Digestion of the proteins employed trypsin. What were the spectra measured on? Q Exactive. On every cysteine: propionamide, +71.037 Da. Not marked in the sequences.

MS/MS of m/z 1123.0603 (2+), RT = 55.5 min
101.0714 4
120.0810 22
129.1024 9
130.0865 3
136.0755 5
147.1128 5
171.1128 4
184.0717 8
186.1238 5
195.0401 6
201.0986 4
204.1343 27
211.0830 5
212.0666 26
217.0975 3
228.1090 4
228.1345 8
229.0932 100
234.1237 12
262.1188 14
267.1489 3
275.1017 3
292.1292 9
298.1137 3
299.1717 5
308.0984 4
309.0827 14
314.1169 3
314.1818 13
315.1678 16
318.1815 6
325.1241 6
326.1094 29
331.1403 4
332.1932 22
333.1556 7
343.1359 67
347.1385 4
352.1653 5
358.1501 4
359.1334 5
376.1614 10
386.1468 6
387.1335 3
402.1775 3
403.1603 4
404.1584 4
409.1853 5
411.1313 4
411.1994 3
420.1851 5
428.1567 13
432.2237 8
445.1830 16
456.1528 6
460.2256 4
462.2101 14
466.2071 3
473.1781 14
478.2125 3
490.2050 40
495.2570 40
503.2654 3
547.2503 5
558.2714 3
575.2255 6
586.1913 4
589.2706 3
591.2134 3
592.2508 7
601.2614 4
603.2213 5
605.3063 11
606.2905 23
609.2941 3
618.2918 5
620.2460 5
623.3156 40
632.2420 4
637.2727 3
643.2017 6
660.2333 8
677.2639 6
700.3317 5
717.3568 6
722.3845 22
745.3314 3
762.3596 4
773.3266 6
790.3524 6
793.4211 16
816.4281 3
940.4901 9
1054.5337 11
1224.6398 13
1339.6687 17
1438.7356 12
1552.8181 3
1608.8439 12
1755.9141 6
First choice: NNNFFGLVDGLNFAVQYQGK 99%
Chemical formula: C103H149N27O30
Calculated mass: 2244.0964 Da
Precursor neutral mass: 2244.106 Da
Ions assigned: immonium Q at 101.0714 | immonium F at 120.0810 | y1-H2O at 129.1024 | y1-NH3 at 130.0865 | immonium Y at 136.0755 | y1 at 147.1128 | int. GL at 171.1128 | y2-H2O at 186.1238 | a2 at 201.0986 | y2 at 204.1343 | b2-H2O at 211.0830 | b2-NH3 at 212.0666 | int. LN at 228.1345 | b2 at 229.0932 | int. NF-CO at 234.1237 | int. NF at 262.1188 | int. QY at 292.1292 | int. AVQ at 299.1717 | y3-H2O at 314.1818 | y3-NH3 at 315.1678 | int. FGL at 318.1815 | b3-H2O at 325.1241 | b3-NH3 at 326.1094 | y3 at 332.1932 | int. NFA at 333.1556 | b3 at 343.1359 | int. FFG at 352.1653 | int. NNF at 376.1614 | int. NFF at 409.1853 | int. QYQ at 420.1851 | int. GLNF at 432.2237 | a4 at 462.2101 | int. NFFG at 466.2071 | b4-NH3 at 473.1781 | b4 at 490.2050 | y4 at 495.2570 | y5-NH3 at 606.2905 | b5-NH3 at 620.2460 | y5 at 623.3156 | b5 at 637.2727 | b6-NH3 at 677.2639 | y6 at 722.3845 | b7-NH3 at 790.3524 | y7 at 793.4211 | y8 at 940.4901 | y9 at 1054.5337 | y11 at 1224.6398 | y12 at 1339.6687 | y13 at 1438.7356 | y15 at 1608.8439 | y16 at 1755.9141